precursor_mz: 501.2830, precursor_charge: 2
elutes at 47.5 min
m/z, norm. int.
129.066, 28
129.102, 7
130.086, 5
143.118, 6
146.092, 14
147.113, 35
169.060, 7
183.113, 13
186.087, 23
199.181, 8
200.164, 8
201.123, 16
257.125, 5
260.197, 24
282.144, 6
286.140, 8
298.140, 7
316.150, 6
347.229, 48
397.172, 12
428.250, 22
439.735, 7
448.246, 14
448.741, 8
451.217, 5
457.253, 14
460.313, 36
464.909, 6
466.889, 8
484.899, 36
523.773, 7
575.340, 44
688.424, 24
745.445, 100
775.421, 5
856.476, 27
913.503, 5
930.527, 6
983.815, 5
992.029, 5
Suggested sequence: AGQGLDLSLK
Conf.: 0.99
Alternative assignments: none
Chemical formula: C43H76N12O15; Theoretical neutral mass: 1000.5553 Da; Intensity explained: 75%; Backbone bonds with an ion: 9 of 9; Observed mass: 1000.551 Da; Order taken from the database: none
Peak assignments: 745.445 y7; 347.229 y3; 575.340 y5; 460.313 y4; 147.113 y1; 129.066 b2; 856.476 y8-NH3; 260.197 y2; 688.424 y6; 186.087 internal GQ; 428.250 y8-H2O^2+; 201.123 internal LS; 457.253 y9-NH3^2+; 183.113 internal LS-H2O; 286.140 internal GLD; 129.102 y1-H2O; 298.140 internal DLS-H2O; 316.150 internal DLS; 930.527 y9; 130.086 y1-NH3; 913.503 y9-NH3; 257.125 b3

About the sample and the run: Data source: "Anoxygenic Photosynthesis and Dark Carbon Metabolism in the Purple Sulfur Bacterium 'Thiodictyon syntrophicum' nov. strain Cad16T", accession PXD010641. In terms of species, the sample is from Candidatus Thiodictyon syntrophicum str. Cad16. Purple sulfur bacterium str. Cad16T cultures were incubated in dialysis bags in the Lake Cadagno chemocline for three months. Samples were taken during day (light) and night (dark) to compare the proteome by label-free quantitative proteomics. The enzyme used for digestion was trypsin. Mass spectrometer: Q Exactive. Fragmentation method: HCD.